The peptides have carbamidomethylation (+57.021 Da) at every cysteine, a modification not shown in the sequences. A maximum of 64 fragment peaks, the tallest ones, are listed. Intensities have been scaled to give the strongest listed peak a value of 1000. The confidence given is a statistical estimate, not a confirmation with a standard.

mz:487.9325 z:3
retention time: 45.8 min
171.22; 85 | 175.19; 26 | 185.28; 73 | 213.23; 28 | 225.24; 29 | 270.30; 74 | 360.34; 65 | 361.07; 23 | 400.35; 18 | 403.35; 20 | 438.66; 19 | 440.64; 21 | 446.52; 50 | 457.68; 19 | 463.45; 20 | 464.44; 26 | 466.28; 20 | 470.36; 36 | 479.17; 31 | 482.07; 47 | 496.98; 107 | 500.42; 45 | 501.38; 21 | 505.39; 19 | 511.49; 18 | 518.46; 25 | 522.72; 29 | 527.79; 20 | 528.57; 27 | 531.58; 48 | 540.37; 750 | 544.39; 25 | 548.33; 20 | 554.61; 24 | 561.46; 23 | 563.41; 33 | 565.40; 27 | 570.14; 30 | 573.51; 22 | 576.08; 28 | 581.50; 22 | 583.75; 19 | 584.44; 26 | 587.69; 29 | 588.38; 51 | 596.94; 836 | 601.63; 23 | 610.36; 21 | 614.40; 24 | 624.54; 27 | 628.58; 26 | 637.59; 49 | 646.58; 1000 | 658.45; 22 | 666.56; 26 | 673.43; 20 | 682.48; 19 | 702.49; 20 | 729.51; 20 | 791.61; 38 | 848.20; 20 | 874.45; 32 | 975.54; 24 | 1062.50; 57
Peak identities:
175.19	y1
563.41	y5
446.52	y8^2
496.98	y9^2
540.37	y10^2
596.94	y11^2
646.58	y12^2
171.22	b2
270.30	b3
470.36	b5
628.58	b7
Candidates:
1) GIVISTGDRTVMGR | near certain, 99%
Mods: none
Molecular formula: C60H108N20O20S
Calculated mass: 1460.7769 Da
Precursor mass error: -0.9 ppm
Intensity explained: 67%
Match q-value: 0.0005
Protein: Sodium/potassium-transporting ATPase subunit alpha (LOC110081459, A0ABM5F4D5)
Organism: Pogona vitticeps
Measured neutral mass: 1460.776 Da
Order taken from the database: G1-I2, D8-R9, T10-G13

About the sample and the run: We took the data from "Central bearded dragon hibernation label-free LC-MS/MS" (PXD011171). Sample: Pogona vitticeps. The study profiles transcriptome and proteome changes across the hibernation season in a reptile, the central bearded dragon. Brain, heart and skeletal muscle were taken from three male animals per time point; proteomics compared late hibernation with 2 months post-arousal using label-free quantification. The digesting enzyme was trypsin. The peptides were measured on Orbitrap Fusion Lumos. Fragment masses are of low resolution, good to about 0.5 m/z.